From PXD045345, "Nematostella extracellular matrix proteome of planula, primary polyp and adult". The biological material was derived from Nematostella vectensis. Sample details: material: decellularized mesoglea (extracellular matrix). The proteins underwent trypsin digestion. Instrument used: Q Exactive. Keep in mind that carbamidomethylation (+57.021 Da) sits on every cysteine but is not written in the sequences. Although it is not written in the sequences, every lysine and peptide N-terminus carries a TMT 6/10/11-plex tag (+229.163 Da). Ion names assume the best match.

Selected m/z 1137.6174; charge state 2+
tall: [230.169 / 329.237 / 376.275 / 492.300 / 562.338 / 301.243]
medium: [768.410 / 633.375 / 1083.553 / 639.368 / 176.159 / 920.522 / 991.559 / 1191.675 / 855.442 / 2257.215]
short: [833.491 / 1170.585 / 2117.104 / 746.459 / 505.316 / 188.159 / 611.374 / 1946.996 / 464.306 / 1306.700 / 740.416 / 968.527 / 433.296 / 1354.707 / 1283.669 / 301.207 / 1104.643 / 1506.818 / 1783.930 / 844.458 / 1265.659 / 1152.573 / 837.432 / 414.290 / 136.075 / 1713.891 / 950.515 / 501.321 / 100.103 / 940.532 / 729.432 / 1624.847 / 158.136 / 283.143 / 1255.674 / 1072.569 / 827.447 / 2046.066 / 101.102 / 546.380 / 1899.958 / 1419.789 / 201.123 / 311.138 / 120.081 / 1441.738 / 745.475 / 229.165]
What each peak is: 120.081 = imm. F | 136.075 = imm. Y | 201.123 = int SL | 230.169 = tag ion | 283.143 = int YF-28 | 301.243 = a1 | 311.138 = int YF | 329.237 = b1 | 376.275 = y1 | 464.306 = a2 | 492.300 = b2 | 505.316 = y2 | 562.338 = y3 | 611.374 = a3 | 633.375 = y4 | 639.368 = b3 | 729.432 = y5-17 | 740.416 = a4 | 746.459 = y5 | 768.410 = b4 | 827.447 = a5 | 833.491 = y6 | 837.432 = b5-18 | 855.442 = b5 | 920.522 = y7 | 940.532 = a6 | 950.515 = b6-18 | 968.527 = b6 | 991.559 = y8 | 1083.553 = b7 | 1104.643 = y9 | 1152.573 = b8-18 | 1170.585 = b8 | 1191.675 = y10 | 1255.674 = a9 | 1265.659 = b9-18 | 1283.669 = b9 | 1306.700 = y11 | 1354.707 = b10 | 1419.789 = y12 | 1441.738 = b11 | 1506.818 = y13
Candidate: VYFESLDSLASSLAGEK, high
Precursor mass error: +0.3 ppm
Bond coverage: 16 of 16
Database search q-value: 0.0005
Order taken from the database: none